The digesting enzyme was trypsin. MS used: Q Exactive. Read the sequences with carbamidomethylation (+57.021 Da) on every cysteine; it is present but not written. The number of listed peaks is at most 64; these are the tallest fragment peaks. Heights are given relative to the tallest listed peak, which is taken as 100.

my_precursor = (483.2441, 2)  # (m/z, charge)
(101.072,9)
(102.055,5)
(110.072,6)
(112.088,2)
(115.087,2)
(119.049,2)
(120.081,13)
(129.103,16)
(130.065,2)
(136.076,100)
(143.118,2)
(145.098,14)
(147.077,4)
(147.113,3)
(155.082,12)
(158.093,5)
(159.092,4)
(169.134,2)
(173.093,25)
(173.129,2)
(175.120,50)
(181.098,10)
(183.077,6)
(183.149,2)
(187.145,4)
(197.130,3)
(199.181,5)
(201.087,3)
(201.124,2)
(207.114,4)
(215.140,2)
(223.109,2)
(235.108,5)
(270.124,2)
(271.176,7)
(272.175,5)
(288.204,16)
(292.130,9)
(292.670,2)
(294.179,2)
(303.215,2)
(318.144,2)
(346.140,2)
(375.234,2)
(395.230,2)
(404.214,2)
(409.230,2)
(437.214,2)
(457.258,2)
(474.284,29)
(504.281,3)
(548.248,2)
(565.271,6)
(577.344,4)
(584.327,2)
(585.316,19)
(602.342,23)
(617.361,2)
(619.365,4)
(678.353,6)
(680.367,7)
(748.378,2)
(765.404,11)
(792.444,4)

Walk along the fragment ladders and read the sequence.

Charge 2+ and m/z 483.2441 put the neutral mass of the precursor at 964.474 Da.

With water plus a proton (19.018) as the starting point, the y ladder from the C-terminus reads:
y1 175.120: +156.102 = R
y2 288.204: +113.084 = L/I
y3 474.284: +186.080 = W
y4 602.342: +128.058 = Q
y5 765.404: +163.062 = Y
Gap from the last y ion to MH+: 200.08 = possibly A + E (order not shown)

That gives [200.08]YQWLR; these steps do not settle the rest. Mass does not tell L from I, so L stands for either.

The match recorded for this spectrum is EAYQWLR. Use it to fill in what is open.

- EA: calculated 200.080, observed 200.08
Its calculated mass is 964.477 Da, and the precursor gives 964.474.

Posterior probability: 0.99
Marked peaks: 175.120 (y1), 288.204 (y2), 474.284 (y3), 602.342 (y4), 765.404 (y5), 201.087 (b2), 158.093 (y1-NH3), 271.176 (y2-NH3), 457.258 (y3-NH3), 585.316 (y4-NH3), 748.378 (y5-NH3), 183.077 (b2-H2O), 346.140 (b3-H2O), 102.055 (a1), 173.093 (a2), 207.114 (AY-CO internal), 235.108 (AY internal), 292.130 (YQ internal), 101.072 (imm(Q)), 112.088 (imm(R-NH3)), 136.076 (imm(Y)), 159.092 (imm(W))